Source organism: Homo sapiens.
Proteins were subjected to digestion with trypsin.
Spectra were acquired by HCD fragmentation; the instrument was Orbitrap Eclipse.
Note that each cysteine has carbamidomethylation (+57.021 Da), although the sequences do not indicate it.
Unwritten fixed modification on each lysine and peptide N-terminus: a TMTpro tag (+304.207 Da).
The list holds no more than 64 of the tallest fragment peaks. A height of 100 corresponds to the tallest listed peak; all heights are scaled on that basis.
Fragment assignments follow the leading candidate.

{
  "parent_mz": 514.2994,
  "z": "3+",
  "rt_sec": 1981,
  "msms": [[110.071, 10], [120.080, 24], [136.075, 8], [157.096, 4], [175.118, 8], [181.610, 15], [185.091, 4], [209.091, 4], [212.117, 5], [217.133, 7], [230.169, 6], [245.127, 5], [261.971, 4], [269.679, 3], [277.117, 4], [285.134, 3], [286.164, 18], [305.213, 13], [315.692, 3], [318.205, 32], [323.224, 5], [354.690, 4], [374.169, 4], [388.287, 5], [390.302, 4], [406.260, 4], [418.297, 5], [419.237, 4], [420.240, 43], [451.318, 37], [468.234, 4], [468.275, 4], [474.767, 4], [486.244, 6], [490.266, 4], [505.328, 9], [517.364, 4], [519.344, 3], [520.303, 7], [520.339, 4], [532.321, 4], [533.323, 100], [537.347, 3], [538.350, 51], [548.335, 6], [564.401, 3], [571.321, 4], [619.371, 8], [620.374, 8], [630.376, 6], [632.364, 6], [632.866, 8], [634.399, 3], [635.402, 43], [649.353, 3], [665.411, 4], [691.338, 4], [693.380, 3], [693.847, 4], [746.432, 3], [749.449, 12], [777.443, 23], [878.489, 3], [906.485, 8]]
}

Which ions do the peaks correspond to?
451.318: y1
538.350: y2
269.679: y2(2+)
635.402: y3
318.205: y3(2+)
420.240: b1
533.323: b2
630.376: b3
777.443: b4
906.485: b5
520.339: y2-H2O
746.432: y4-H2O
505.328: a2
749.449: a4
878.489: a5
157.096: internal-PS-CO
185.091: internal-PS
217.133: internal-PF-CO
245.127: internal-PF
277.117: internal-FE
374.169: internal-PFE
120.080: immonium F
305.213: cleaved tag

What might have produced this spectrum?
1. DLPFEPSK [very strong, 99%]

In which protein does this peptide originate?
Protein ECT2 (ECT2, Q9H8V3), residues 320 to 327.

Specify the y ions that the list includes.
y1, y2 and y3.

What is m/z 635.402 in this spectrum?
At m/z 635.402 the ion is y3, which denotes the last 3 residues (PSK), charge 1+.

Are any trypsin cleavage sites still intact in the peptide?
None present.